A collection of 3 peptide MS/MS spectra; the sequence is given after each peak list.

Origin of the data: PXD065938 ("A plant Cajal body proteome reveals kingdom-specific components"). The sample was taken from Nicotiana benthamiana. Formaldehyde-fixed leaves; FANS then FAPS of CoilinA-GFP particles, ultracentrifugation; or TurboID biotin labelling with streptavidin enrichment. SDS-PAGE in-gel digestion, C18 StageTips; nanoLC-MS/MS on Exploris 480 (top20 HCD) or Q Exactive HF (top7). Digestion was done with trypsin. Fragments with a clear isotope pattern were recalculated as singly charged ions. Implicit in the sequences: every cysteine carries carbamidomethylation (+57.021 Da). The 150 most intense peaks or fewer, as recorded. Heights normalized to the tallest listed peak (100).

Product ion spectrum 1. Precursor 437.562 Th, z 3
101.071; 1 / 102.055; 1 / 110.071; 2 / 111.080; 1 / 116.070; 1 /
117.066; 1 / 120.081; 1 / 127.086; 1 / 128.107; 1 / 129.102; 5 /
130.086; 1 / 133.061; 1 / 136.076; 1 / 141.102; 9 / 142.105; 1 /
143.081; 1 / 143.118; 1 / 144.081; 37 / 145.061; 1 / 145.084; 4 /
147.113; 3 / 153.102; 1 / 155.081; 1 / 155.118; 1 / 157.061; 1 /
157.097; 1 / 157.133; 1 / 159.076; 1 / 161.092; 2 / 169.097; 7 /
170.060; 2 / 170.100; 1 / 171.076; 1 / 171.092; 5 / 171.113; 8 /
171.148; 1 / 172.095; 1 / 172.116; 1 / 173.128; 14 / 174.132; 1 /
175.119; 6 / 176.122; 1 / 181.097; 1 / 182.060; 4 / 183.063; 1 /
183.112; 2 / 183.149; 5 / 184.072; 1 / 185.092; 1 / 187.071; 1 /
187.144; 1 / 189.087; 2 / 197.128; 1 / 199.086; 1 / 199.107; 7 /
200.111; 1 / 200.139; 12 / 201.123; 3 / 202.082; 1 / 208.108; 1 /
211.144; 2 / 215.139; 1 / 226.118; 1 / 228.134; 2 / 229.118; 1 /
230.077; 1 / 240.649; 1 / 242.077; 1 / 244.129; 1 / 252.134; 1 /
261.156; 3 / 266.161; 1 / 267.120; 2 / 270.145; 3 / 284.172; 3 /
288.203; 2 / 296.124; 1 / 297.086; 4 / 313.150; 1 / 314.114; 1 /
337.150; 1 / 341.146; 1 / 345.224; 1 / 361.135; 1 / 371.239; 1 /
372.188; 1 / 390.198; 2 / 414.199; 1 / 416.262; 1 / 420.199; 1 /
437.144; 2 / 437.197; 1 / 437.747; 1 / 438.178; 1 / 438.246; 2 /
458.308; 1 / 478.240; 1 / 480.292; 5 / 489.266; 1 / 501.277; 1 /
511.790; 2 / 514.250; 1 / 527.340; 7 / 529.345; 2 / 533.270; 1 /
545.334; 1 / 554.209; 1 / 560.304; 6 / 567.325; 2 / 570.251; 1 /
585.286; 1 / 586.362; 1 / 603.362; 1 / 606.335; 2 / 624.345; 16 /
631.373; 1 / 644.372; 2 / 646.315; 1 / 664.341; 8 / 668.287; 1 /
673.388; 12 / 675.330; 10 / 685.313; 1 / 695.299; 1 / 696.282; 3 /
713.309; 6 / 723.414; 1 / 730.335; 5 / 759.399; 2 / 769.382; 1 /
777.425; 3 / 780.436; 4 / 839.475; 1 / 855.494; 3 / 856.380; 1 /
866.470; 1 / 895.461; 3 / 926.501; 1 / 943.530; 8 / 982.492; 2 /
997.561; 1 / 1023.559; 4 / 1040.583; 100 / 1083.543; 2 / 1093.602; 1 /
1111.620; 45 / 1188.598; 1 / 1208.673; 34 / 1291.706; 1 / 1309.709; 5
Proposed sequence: NLTSDGVGSPVHK
Conf.: fairly high
Formula: C55H91N17O20 | Intensity explained: 13% | Precursor neutral mass: 1309.664 Da
Ions assigned: {"110.071": "imm. H", "129.102": "y1-H2O", "130.086": "y1-NH3", "147.113": "y1", "200.139": "a2", "228.134": "b2", "240.649": "y4(2+)", "266.161": "y2-H2O", "284.172": "y2", "480.292": "y4", "533.270": "y11-H2O(2+)", "567.325": "y5", "570.251": "b6-H2O", "606.335": "y6-H2O", "624.345": "y6", "723.414": "y7", "780.436": "y8", "895.461": "y9", "982.492": "y10", "1083.543": "y11"}

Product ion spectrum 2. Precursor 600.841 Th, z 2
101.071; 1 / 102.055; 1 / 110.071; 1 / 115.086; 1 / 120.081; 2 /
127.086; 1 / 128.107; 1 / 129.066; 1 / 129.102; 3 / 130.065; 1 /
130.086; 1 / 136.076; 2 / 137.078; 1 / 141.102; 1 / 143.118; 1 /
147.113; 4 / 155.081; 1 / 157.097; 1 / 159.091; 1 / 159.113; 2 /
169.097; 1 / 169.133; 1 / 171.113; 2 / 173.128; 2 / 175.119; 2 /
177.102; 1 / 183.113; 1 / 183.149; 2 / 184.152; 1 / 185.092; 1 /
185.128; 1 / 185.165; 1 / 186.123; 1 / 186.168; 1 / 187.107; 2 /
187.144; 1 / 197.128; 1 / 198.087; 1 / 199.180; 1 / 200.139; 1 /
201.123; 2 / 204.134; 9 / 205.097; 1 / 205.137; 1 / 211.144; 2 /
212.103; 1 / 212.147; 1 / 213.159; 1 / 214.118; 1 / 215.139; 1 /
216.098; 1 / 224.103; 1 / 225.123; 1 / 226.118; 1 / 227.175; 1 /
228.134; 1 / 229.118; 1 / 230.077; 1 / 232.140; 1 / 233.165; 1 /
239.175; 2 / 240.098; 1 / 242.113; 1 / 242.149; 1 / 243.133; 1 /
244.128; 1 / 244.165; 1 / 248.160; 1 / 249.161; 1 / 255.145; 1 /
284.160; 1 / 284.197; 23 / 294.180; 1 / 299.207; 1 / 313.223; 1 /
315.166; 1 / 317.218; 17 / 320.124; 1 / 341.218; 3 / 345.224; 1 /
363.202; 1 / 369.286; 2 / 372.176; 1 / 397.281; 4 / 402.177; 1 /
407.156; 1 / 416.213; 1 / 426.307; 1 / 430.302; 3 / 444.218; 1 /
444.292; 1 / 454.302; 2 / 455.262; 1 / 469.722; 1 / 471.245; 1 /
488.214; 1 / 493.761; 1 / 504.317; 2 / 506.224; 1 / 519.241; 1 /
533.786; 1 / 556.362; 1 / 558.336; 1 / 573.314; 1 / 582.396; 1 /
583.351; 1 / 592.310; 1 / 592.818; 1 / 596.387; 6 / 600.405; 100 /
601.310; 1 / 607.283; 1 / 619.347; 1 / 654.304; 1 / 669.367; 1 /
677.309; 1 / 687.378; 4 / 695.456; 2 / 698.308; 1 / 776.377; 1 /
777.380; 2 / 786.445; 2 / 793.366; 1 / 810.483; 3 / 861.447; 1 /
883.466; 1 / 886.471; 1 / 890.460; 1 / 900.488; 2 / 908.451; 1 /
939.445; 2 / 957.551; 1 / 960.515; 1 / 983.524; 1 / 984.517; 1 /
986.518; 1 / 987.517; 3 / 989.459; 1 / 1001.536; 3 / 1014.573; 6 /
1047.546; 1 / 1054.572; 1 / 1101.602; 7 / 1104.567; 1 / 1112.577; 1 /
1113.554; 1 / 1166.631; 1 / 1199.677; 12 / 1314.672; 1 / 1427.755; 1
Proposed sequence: VSGFDVPRPVK
Conf.: high
Formula: C55H89N15O15 | Intensity explained: 14% | Precursor neutral mass: 1199.667 Da
Ions assigned: {"120.081": "imm. F", "129.102": "y1-H2O", "130.086": "y1-NH3", "147.113": "y1", "159.113": "a2", "169.097": "b2-H2O", "187.107": "b2", "226.118": "b3-H2O", "244.128": "b3", "320.124": "int GFD", "407.156": "int SGFD", "488.214": "b5-H2O", "506.224": "b5", "596.387": "y5", "695.456": "y6", "810.483": "y7", "957.551": "y8", "1014.573": "y9", "1054.572": "b10", "1101.602": "y10"}

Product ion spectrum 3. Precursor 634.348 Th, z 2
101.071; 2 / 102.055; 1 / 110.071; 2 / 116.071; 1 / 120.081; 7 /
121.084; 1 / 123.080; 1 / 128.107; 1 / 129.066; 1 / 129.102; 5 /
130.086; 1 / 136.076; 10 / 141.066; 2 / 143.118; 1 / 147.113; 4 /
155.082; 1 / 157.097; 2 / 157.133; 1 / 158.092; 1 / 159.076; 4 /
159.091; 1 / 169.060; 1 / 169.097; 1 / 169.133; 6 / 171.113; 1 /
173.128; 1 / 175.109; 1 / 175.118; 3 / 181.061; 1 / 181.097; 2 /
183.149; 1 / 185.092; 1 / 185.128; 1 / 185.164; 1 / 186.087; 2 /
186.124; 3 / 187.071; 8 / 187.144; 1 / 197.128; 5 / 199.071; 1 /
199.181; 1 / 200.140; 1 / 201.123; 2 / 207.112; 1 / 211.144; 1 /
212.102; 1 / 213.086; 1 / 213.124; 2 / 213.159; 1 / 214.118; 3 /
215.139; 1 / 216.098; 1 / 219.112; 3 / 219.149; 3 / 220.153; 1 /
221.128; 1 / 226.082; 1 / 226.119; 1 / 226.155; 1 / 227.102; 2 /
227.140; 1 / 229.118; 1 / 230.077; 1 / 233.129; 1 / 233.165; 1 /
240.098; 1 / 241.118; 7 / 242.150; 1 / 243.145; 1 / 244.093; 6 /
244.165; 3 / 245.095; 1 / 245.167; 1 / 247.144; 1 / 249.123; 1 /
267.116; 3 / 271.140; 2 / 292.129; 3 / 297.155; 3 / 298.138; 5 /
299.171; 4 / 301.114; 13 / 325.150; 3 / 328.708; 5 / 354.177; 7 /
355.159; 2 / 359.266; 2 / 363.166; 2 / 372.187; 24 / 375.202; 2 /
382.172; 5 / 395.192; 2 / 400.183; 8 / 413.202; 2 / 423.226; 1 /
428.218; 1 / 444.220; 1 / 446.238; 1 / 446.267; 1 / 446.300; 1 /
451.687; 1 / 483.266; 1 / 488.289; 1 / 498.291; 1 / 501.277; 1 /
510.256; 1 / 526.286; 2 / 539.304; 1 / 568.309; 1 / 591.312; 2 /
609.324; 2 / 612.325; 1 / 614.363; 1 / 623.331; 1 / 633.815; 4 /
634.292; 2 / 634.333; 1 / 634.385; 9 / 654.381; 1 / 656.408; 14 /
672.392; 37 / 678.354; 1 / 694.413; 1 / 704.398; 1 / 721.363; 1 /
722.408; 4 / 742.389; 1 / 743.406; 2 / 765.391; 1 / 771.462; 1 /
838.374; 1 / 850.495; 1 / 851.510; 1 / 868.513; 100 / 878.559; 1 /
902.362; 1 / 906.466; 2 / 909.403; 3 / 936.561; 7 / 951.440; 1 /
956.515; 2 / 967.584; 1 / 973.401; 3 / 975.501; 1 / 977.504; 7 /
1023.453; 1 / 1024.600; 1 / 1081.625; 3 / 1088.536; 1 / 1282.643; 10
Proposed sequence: GEGGVPVPESVLK
Conf.: high
Formula: C56H94N14O19 | Intensity explained: 55% | Precursor neutral mass: 1266.681 Da
Ions assigned: {"102.055": "imm. E", "129.102": "y1-H2O", "130.086": "y1-NH3", "147.113": "y1", "157.097": "int GV", "159.076": "a2", "169.060": "b2-H2O", "169.133": "int VP-CO", "185.164": "int VL-CO", "187.071": "b2", "197.128": "int VP", "213.159": "int VL", "214.118": "int GGV", "216.098": "a3", "226.082": "b3-H2O", "227.102": "int PE", "244.093": "b3", "245.095": "b3 M+1", "301.114": "b4", "359.266": "y3", "372.187": "a5", "382.172": "b5-H2O", "400.183": "b5", "413.202": "int VPES", "423.226": "int PVPE", "446.300": "y4", "510.256": "int PVPES", "526.286": "int PESVL", "609.324": "int PVPESV", "654.381": "y6-H2O", "672.392": "y6", "771.462": "y7", "850.495": "y8-H2O", "868.513": "y8", "967.584": "y9", "1024.600": "y10", "1081.625": "y11"}